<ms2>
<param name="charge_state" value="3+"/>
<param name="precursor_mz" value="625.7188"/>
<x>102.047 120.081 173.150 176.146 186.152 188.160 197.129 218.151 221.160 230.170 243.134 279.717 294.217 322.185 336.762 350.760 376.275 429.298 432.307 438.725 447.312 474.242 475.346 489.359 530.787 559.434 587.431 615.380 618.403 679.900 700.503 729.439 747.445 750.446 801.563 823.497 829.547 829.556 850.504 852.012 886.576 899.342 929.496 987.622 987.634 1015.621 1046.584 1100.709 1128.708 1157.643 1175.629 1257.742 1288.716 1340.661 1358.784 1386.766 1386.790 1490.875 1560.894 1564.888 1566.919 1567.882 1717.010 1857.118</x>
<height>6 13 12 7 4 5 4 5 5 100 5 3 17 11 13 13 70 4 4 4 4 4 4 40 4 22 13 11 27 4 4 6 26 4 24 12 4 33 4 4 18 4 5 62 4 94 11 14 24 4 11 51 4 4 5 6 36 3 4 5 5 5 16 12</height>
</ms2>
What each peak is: 376.275 is y1 +K[TMT6plex], 489.359 is y2 +L, 618.403 is y3 +E, 747.445 is y4 +E, 1046.584 is y7 +GEL, 1175.629 is y8 +E, 1288.716 is y9 +L, 587.431 is b1 +[TMT6plex]-K[TMT6plex], 294.217 is b1++, 350.760 is b2++ +L, 829.556 is b3 +E, 886.576 is b4 +G, 1015.621 is b5 +E, 1128.708 is b6 +L, 1257.742 is b7 +E, 1386.790 is b8 +E, 750.446 is b9++ +L, 729.439 is y4-H2O, 559.434 is a1, 801.563 is a3, 987.622 is a5, 1100.709 is a6, 243.134 is internal-LE, 230.170 is tag ion
Best match: [TMT6plex]-K[TMT6plex]LEGELEELK[TMT6plex]
Posterior probability: 99%
Close rivals: n/a
PTMs: a TMT 6/10/11-plex tag on the N-terminus, a TMT 6/10/11-plex tag on K1 and a TMT 6/10/11-plex tag on K10 | Formula: C76[13C]12H150N15[15N]3O25 | Precursor error: +0.7 ppm | Explained intensity: 75% | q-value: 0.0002 | Precursor neutral mass: 1874.135 Da | Residues whose order the peaks leave open: none

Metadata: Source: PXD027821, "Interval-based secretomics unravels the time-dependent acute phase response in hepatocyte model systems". The sample under study is from Homo sapiens. Sample details: material: secretome (cell culture supernatant). The peptides result from digestion with trypsin. The measurements were made on Q Exactive.